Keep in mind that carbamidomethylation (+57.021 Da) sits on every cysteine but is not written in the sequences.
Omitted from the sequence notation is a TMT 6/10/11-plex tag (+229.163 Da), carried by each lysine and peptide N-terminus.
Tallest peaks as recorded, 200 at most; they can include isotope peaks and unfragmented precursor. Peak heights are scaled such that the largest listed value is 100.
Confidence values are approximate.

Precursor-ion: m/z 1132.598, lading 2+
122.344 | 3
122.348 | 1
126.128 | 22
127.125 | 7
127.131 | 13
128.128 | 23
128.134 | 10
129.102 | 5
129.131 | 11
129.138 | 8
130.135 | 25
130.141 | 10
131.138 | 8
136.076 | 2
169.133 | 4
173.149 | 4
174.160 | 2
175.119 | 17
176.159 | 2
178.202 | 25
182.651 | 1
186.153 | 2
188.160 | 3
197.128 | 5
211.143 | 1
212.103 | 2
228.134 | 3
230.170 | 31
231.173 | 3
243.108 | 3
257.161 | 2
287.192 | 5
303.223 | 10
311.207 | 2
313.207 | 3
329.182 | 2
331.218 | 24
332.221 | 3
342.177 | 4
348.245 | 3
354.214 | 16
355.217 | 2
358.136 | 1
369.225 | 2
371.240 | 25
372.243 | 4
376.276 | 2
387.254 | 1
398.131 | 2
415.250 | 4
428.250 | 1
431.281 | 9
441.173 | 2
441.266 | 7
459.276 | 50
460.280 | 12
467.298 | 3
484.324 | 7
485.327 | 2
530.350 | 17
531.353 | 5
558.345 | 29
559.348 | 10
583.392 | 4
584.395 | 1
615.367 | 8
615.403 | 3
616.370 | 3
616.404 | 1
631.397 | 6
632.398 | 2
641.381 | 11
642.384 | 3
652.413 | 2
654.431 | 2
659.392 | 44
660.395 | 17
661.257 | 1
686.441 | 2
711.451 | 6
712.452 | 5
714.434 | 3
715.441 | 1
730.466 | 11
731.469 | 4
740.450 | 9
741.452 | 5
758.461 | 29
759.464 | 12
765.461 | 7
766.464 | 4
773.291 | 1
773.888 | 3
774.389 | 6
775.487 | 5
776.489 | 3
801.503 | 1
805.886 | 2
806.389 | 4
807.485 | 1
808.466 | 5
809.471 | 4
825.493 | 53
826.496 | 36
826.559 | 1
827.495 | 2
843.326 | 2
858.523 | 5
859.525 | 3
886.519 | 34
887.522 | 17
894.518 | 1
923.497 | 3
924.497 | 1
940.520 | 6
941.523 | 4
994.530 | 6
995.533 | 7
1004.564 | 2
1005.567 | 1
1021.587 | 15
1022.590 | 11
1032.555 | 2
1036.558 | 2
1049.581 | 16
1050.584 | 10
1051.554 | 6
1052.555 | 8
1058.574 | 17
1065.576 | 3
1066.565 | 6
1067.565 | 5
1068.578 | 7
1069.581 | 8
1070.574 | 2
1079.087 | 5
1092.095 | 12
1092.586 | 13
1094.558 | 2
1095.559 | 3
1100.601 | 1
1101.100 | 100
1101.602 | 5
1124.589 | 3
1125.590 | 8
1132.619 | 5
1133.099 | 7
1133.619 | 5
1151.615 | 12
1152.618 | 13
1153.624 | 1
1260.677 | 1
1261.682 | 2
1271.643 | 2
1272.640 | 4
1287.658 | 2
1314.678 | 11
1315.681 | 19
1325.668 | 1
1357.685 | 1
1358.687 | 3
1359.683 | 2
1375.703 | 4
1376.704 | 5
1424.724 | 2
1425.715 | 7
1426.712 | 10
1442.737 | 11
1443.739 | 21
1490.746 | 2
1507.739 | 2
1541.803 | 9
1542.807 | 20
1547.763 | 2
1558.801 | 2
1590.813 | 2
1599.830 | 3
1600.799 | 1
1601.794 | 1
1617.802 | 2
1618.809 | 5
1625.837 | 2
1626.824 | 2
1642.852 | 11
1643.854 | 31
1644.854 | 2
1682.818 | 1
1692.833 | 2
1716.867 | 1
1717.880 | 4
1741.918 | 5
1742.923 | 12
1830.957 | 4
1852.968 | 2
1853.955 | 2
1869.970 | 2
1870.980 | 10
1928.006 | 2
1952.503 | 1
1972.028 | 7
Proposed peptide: TQVTVQYM[Oxidation]QDNGAVIPVR [firm, 99%]
Modified residues: oxidation on M8; Chemical formula: C95[13C]4H163N26[15N]O31S; Intensity explained: 63%; Bonds covered: 16 of 17; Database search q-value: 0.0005; Taxon: Mus musculus; Observed mass: 2263.181 Da; Residues the ladder does not order: P16-V17
What each peak is:
  126.128 reporter ion
  127.125 reporter ion
  127.131 reporter ion
  128.128 reporter ion
  128.134 reporter ion
  129.131 reporter ion
  129.138 reporter ion
  130.135 reporter ion
  130.141 reporter ion
  131.138 reporter ion
  136.076 imm(Y)
  169.133 int. PV-CO
  175.119 y1
  197.128 int. PV
  211.143 int. IP
  228.134 int. QV
  230.170 cleaved tag
  231.173 cleaved tag M+1
  243.108 int. NGA
  257.161 y2-NH3
  303.223 a1
  329.182 int. QVT
  331.218 b1
  332.221 b1 M+1
  342.177 int. NGAV
  354.214 y3-NH3
  355.217 y3-NH3 M+1
  358.136 int. QDN
  371.240 y3
  372.243 y3 M+1
  428.250 int. QVTV
  431.281 a2
  441.266 b2-H2O
  459.276 b2
  460.280 b2 M+1
  467.298 y4-NH3
  484.324 y4
  485.327 y4 M+1
  530.350 a3
  531.353 a3 M+1
  558.345 b3
  559.348 b3 M+1
  583.392 y5
  584.395 y5 M+1
  631.397 a4
  632.398 a4 M+1
  641.381 b4-H2O
  642.384 b4-H2O M+1
  654.431 y6
  659.392 b4
  660.395 b4 M+1
  711.451 y7
  712.452 y7 M+1
  730.466 a5
  731.469 a5 M+1
  740.450 b5-H2O
  741.452 b5-H2O M+1
  758.461 b5
  759.464 b5 M+1
  808.466 y8-NH3
  809.471 y8-NH3 M+1
  825.493 y8
  826.496 y8 M+1
  827.495 y8 M+2
  858.523 a6
  859.525 a6 M+1
  886.519 b6
  887.522 b6 M+1
  923.497 y9-NH3
  924.497 y9-NH3 M+1
  940.520 y9
  941.523 y9 M+1
  1021.587 a7
  1022.590 a7 M+1
  1032.555 b7-NH3
  1049.581 b7
  1050.584 b7 M+1
  1051.554 y10-NH3
  1068.578 y10
  1069.581 y10 M+1
  1100.601 p-CH4SO^2+
  1132.619 b8-CH4SO
  1133.619 b8-CH4SO M+1
  1151.615 y11-CH4SO
  1152.618 y11-CH4SO M+1
  1153.624 y11-CH4SO M+2
  1260.677 b9-CH4SO
  1314.678 y12-CH4SO
  1375.703 b10-CH4SO
  1376.704 b10-CH4SO M+1
  1442.737 y13-CH4SO
  1541.803 y14-CH4SO
  1617.802 b13-CH4SO
  1642.852 y15-CH4SO
  1716.867 b14-CH4SO
  1741.918 y16-CH4SO
  1869.970 y17-CH4SO

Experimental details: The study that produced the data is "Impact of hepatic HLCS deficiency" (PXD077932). Derived from Mus musculus. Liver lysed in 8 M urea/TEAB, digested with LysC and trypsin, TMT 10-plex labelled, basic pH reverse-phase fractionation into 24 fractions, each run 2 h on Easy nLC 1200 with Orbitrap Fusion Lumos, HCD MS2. Sample conditions: run type: fraction series; material: liver; genotype: Hlcs floxed; time: 24 h fasted; tmt mix: eGFP-injected control and iCre-injected Hlcs liver knockout; fraction: 14. The proteins underwent trypsin digestion. How were the spectra acquired? On Orbitrap Fusion Lumos, using HCD.